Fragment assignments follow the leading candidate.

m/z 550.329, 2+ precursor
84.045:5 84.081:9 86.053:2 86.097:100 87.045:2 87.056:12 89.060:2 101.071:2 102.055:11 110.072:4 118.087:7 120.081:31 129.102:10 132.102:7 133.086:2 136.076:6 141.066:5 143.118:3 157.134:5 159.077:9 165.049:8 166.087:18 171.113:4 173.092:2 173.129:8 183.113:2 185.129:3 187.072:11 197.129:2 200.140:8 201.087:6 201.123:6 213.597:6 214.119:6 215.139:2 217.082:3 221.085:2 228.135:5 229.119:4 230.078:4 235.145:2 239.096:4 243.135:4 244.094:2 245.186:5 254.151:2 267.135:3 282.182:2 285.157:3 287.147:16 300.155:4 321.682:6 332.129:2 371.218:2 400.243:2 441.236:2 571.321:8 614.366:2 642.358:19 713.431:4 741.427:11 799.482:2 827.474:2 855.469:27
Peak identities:
132.102 y(1)+ +L
245.186 y(2)+ +I
571.321 b(5)+
642.358 b(6)+ +A
321.682 b(6)++
741.427 b(7)+ +V
371.218 b(7)++
855.469 b(8)+ +N
614.366 a(6)+
713.431 a(7)+
827.474 a(8)+
285.157 int AVN
84.045 immonium E-H2O
86.097 immonium L/I
87.056 immonium N
102.055 immonium E
Possible identities:
1. REATIAVNIL [99%]
Modifications: none
Molecular formula: C48H86N14O15
Theoretical neutral mass: 1098.6397 Da
Intensity explained: 46%
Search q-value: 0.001
Observed mass: 1098.643 Da
Stretches of unproven order: R1-I5

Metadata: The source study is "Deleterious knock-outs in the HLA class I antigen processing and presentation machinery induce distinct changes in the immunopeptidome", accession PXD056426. organism=Homo sapiens. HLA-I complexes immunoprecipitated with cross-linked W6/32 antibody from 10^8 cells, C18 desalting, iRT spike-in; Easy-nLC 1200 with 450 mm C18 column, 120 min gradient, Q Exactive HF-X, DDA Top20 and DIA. Recorded for this sample: strain: HAP1; material: cultured cells; extract: HLA class I immunopeptides (W6/32 immunoprecipitation). Measurement was carried out with no protease digestion. Precursors were fragmented using HCD.